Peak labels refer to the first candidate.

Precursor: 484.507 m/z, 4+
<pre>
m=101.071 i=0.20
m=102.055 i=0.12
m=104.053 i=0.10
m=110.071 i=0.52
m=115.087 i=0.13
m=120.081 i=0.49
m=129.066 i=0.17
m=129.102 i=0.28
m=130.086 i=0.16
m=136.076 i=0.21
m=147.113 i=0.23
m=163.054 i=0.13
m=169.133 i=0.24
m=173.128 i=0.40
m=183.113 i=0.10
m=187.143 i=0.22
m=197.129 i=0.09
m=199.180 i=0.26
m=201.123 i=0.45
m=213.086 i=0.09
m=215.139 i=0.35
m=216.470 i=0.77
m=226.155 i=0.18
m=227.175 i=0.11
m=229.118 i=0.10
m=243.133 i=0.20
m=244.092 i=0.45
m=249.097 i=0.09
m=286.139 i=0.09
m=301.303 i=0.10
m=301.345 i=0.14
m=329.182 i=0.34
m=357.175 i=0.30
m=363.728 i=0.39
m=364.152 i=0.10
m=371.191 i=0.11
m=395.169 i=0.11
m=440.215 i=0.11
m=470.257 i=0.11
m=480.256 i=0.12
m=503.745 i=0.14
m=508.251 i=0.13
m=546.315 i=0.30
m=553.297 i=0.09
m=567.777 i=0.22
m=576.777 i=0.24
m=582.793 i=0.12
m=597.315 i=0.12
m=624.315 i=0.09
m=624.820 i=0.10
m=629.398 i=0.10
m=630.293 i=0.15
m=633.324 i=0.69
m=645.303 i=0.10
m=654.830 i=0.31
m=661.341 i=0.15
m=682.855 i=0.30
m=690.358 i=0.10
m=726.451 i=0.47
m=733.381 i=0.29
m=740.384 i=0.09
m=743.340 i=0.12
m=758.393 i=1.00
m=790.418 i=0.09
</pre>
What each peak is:
147.11  y1 +K
546.32  y4 +GRW
661.34  y5 +D
758.39  y6 +P
576.78  y9++ +EQH
633.32  y10++ +L
682.86  y11++ +V
733.38  y12++ +T
129.07  b2 +AG
244.09  b3 +D
357.18  b4 +I
470.26  b5 +I
129.10  y1-H2O
130.09  y1-NH3
740.38  y6-H2O
371.19  y6-NH3++
503.75  y8-NH3++
567.78  y9-H2O++
624.32  y10-H2O++
553.30  b6-H2O
101.07  a2
329.18  a4
480.26  precursor-NH3++++
173.13  internal-TV-CO
183.11  internal-TV-H2O
187.14  internal-IT-CO
197.13  internal-IT-H2O
199.18  internal-II-CO
201.12  internal-TV
213.09  internal-PD
215.14  internal-IT
227.18  internal-II
229.12  internal-DI
243.13  internal-LE
286.14  internal-GDI
395.17  internal-EQH
508.25  internal-LEQH
102.06  imm. E
110.07  imm. H
624.82  y10-H2O++ isotope
Suggested sequence: AGDIITVLEQHPDGRWK
Estimated confidence: confident, 99%
Formula: C86H135N25O26 | Explained intensity: 66% | Bond coverage: 11 of 16 | Source protein: Caskin-1 (Caskin1, Q6P9K8) | Location: 305-321 | Precursor neutral mass: 1933.999 Da | Residues the ladder does not order: A1-G2, E9-H11, G14-W16

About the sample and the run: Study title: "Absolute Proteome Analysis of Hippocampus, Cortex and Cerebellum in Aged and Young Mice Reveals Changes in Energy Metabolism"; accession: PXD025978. Sample source (organism): Mus musculus. Conditions of this sample: strain: C57BL/10J; extract: SDS lysate, MED FASP LysC and trypsin digest. Cleavage enzyme: trypsin. The spectra come from Q Exactive HF, and fragmentation was by HCD.